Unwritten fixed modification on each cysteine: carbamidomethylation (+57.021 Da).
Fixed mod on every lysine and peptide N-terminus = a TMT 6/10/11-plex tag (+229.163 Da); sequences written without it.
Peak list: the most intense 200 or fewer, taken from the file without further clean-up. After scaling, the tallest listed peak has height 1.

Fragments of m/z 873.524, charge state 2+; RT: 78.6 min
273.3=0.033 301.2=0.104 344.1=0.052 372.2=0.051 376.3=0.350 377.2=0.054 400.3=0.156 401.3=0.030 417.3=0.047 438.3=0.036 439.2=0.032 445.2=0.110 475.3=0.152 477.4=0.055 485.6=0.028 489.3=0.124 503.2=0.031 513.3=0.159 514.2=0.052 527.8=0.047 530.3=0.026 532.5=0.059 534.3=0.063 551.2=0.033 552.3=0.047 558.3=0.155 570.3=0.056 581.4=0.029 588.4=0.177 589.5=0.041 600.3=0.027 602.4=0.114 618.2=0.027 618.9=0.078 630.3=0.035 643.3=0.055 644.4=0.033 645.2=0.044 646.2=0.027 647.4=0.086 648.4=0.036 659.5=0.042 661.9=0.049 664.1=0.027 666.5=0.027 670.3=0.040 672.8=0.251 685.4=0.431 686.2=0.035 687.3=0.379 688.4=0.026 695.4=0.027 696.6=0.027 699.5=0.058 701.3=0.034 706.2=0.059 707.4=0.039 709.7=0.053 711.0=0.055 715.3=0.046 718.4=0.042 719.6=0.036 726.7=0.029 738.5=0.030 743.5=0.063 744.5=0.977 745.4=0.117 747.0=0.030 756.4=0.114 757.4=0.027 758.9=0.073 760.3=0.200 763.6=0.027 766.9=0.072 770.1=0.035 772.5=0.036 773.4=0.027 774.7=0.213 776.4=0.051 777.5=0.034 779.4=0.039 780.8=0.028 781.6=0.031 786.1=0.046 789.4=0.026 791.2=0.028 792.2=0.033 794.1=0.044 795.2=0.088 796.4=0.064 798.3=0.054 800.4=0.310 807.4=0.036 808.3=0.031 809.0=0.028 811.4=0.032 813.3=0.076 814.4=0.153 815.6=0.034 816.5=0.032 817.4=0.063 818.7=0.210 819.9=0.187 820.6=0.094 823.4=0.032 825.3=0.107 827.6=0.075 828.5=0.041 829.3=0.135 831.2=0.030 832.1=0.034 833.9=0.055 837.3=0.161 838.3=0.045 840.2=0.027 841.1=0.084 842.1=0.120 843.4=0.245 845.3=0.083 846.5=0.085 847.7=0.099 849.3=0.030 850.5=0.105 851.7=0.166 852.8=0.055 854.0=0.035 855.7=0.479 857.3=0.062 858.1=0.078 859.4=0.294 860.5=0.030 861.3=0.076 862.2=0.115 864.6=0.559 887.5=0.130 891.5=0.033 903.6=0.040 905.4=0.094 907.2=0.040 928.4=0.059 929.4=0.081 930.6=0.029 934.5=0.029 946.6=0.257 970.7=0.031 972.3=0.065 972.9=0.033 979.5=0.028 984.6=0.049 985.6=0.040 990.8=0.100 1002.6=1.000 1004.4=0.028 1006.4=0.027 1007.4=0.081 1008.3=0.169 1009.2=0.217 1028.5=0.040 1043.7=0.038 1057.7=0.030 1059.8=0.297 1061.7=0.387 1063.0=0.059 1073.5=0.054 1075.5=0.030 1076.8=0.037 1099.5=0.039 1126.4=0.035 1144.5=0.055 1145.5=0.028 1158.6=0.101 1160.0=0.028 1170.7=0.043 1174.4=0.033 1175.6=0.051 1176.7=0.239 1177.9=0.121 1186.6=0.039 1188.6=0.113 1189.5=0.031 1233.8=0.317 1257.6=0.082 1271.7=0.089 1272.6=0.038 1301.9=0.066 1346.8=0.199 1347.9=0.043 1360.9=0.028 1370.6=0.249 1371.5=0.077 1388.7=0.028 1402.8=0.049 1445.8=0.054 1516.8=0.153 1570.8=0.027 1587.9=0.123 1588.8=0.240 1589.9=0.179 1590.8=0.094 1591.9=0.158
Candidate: AVIGDASETALLK
Posterior probability: 0.99
Not ruled out: none found
Mods: only the fixed ones
Elemental formula: C72[13C]8H138N16[15N]2O24
Matched intensity: 27%
Bonds covered: 12 of 12
Source protein: Potassium-transporting ATPase alpha chain 2 (ATP12A, P54707)
Position in protein: 461-473
Species: Homo sapiens
Order taken from the database: none
Ions assigned: 376.3 (y1) | 489.3 (y2) | 602.4 (y3) | 774.7 (y5) | 903.6 (y6) | 990.8 (y7) | 1061.7 (y8) | 1176.7 (y9) | 1233.8 (y10) | 1346.8 (y11) | 1445.8 (y12) | 301.2 (b1) | 400.3 (b2) | 513.3 (b3) | 570.3 (b4) | 685.4 (b5) | 756.4 (b6) | 843.4 (b7) | 1073.5 (b9) | 1144.5 (b10) | 1257.6 (b11) | 1370.6 (b12) | 1158.6 (y9-H2O) | 552.3 (b4-H2O) | 738.5 (b6-H2O) | 825.3 (b7-H2O) | 273.3 (a1) | 372.2 (a2) | 864.6 (precursor-H2O^2) | 377.2 (y1 M+1) | 401.3 (b2 M+1) | 514.2 (b3 M+1) | 686.2 (b5 M+1) | 1145.5 (b10 M+1) | 1347.9 (y11 M+1) | 1371.5 (b12 M+1)

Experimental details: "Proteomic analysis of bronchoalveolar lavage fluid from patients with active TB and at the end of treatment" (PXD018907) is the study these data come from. The material is from Homo sapiens. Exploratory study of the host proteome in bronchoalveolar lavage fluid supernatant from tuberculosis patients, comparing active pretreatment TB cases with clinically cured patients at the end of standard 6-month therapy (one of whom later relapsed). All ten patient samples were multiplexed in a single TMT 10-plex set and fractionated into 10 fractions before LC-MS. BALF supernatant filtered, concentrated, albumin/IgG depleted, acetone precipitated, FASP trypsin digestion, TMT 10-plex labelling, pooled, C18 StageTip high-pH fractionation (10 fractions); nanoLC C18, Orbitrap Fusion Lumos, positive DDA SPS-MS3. The sample: material: bronchoalveolar lavage fluid supernatant; mixed groups: active TB pretreatment and end of treatment in one TMT set; extract: albumin and IgG depleted, C18 StageTip fractionated peptides; fraction: fraction 5. The digesting enzyme was trypsin. Acquired on Orbitrap Fusion Lumos with CID. MS2 resolution: low (0.5 m/z tolerance).